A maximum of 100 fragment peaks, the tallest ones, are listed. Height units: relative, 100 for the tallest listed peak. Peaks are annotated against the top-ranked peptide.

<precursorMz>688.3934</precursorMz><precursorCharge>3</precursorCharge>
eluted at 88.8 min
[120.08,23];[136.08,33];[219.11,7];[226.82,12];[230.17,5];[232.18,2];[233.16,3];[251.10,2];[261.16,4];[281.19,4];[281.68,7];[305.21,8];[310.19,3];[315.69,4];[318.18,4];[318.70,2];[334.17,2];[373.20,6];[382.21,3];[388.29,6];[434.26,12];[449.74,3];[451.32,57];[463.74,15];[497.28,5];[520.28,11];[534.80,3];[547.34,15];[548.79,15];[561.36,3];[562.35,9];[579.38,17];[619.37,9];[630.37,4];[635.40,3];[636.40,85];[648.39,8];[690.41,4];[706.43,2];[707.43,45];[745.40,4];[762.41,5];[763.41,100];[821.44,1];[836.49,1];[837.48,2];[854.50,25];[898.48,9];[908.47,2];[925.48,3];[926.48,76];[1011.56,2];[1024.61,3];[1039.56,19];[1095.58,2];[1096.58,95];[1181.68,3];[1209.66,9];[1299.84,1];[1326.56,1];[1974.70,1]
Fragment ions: {"451.32": "y1 +K(+304.21)", "579.38": "y2 +Q", "636.40": "y3 +G", "318.70": "y3++", "707.43": "y4 +A", "854.50": "y5 +F", "1024.61": "y7 +GI", "434.26": "b1 +(+304.21)-E", "547.34": "b2 +L", "648.39": "b3 +T", "763.41": "b4 +D", "926.48": "b5 +Y", "1039.56": "b6 +L", "1096.58": "b7 +G", "1209.66": "b8 +I", "561.36": "y2-H2O", "562.35": "y2-NH3", "281.68": "y2-NH3++", "619.37": "y3-NH3", "310.19": "y3-NH3++", "690.41": "y4-NH3", "837.48": "y5-NH3", "630.37": "b3-H2O", "745.40": "b4-H2O", "908.47": "b5-H2O", "898.48": "a5", "1011.56": "a6", "1181.68": "a8", "219.11": "int(FA)", "233.16": "int(IF-CO)", "261.16": "int(IF)", "318.18": "int(GIF)", "334.17": "int(YLG)", "120.08": "imm F", "136.08": "imm Y", "305.21": "cleaved tag"}
Peptide: (+304.21)-ELTDYLGIFAGQK(+304.21) (prob. 0.99)
Modifications: a TMTpro tag on the N-terminus and a TMTpro tag on K13
Formula: C83[13C]14H153N17[15N]4O27
Monoisotopic mass: 2062.1596 Da
Mass error: -0.6 ppm
Share of listed intensity explained: 86%
Backbone bonds with an ion: 12 of 12
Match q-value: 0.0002
Protein's organism: Bdellovibrio bacteriovorus
Order not fixed by the main ion series: none

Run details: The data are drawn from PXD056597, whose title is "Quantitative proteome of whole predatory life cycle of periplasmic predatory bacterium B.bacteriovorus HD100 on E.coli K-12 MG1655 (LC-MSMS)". organism=Bdellovibrio bacteriovorus HD100. The sample: strain: HD100 and K-12 MG1655; material: cell pellet; genotype: wild type; medium: Ca/HEPES buffer. Digestion: trypsin. Measurements were performed with Orbitrap Fusion Lumos as the instrument.